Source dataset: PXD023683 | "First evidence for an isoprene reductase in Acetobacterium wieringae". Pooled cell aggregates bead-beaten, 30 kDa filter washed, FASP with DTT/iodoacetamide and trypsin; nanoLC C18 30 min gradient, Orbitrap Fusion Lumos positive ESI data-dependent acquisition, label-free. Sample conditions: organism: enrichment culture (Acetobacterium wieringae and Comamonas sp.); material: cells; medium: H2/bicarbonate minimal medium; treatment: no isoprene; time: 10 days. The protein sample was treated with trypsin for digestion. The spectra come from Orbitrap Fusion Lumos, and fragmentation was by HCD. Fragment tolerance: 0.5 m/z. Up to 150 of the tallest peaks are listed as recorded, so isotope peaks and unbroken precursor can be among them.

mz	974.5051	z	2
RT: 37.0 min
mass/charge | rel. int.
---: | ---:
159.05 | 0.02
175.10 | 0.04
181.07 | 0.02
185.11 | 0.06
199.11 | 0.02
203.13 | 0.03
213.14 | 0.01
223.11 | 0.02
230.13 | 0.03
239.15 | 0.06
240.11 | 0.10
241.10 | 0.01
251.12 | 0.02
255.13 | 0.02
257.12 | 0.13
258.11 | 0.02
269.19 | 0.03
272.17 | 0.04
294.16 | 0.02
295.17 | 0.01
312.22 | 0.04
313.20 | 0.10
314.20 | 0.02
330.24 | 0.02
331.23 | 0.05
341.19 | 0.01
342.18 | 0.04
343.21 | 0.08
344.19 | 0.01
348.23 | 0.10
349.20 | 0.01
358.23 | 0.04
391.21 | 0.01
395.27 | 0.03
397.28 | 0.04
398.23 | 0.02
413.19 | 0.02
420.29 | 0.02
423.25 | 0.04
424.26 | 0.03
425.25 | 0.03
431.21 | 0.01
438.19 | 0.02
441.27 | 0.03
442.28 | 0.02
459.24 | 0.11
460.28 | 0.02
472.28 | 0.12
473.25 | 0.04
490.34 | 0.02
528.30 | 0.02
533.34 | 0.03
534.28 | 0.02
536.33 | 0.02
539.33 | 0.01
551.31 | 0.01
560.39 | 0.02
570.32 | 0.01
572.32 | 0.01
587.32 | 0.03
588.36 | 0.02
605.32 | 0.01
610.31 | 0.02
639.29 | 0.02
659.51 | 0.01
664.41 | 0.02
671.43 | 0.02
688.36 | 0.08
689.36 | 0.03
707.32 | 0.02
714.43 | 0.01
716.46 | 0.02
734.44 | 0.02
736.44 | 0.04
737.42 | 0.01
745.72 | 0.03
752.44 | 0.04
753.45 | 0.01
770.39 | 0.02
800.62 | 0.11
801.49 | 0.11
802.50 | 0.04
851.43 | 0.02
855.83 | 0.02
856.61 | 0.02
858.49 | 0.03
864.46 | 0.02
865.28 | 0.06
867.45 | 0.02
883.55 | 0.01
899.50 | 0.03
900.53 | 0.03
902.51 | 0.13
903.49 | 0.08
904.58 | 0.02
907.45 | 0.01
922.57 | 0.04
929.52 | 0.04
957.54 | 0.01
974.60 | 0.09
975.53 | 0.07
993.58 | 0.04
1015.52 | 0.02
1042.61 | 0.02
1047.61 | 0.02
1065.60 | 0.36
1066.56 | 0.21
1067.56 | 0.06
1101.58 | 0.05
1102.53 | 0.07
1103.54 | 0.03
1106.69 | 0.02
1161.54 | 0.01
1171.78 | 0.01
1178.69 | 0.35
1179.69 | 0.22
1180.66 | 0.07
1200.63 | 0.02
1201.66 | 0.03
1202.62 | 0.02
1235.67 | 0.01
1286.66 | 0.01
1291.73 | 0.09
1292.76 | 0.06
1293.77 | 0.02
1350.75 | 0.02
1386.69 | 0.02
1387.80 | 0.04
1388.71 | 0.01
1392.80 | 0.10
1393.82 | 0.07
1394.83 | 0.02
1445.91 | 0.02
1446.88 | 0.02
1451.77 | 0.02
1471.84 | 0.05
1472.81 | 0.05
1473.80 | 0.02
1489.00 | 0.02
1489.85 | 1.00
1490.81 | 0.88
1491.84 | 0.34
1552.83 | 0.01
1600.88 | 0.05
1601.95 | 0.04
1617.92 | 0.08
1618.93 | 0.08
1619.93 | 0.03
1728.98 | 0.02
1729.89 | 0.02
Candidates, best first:
* TTQQPTIIYTLTDEAPR | 0.99
Modified residues: none | Chemical formula: C85H138N22O30 | Error: +0.4 ppm | Cleavages seen: 14 of 16 | Measured neutral mass: 1946.996 Da
Peak assignments: [(185.11, "b2-18"), (203.13, "b2"), (272.17, "y2"), (313.20, "b3-18"), (331.23, "b3"), (343.21, "y3"), (441.27, "b4-18"), (459.24, "b4"), (460.28, "b4 13C"), (472.28, "y4"), (473.25, "y4 13C"), (533.34, "y9^2+"), (587.32, "y5"), (688.36, "y6"), (689.36, "y6 13C"), (752.44, "b7-18"), (770.39, "b7"), (800.62, "y14-18^2+"), (801.49, "y7"), (802.50, "y7 13C"), (902.51, "y8"), (903.49, "y8 13C"), (1065.60, "y9"), (1066.56, "y9 13C"), (1178.69, "y10"), (1179.69, "y10 13C"), (1291.73, "y11"), (1292.76, "y11 13C"), (1392.80, "y12"), (1393.82, "y12 13C"), (1471.84, "y13-18"), (1489.85, "y13"), (1490.81, "y13 13C"), (1600.88, "y14-17"), (1601.95, "y14-17 13C"), (1617.92, "y14"), (1618.93, "y14 13C")]